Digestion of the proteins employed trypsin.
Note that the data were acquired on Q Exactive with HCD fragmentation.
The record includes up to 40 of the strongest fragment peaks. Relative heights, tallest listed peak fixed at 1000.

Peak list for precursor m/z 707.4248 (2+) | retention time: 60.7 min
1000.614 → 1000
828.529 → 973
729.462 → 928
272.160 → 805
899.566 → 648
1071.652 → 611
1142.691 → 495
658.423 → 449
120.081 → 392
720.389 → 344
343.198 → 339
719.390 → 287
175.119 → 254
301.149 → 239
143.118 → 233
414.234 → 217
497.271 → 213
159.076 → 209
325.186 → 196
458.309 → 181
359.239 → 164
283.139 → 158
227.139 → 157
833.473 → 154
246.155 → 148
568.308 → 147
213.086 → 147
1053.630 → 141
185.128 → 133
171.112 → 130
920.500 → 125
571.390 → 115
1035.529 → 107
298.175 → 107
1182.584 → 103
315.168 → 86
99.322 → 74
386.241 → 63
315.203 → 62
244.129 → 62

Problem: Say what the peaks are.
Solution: y10 1000.614, y8 828.529, y7 729.462, b3 272.160, y9 899.566, y11 1071.652, y12 1142.691, y6 658.423, b4 343.198, y1 175.119, int AV-CO 143.118, b5 414.234, b6-H2O 497.271, b2 159.076, b4-H2O 325.186, y4 458.309, y3 359.239, y2 246.155, b7-H2O 568.308, int AI 185.128, int AV 171.112, y5 571.390, int AATA 315.168, a5 386.241, a4 315.203, int AAT 244.129

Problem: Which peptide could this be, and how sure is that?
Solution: SAIAATAVASLVLAR
Certainty: firm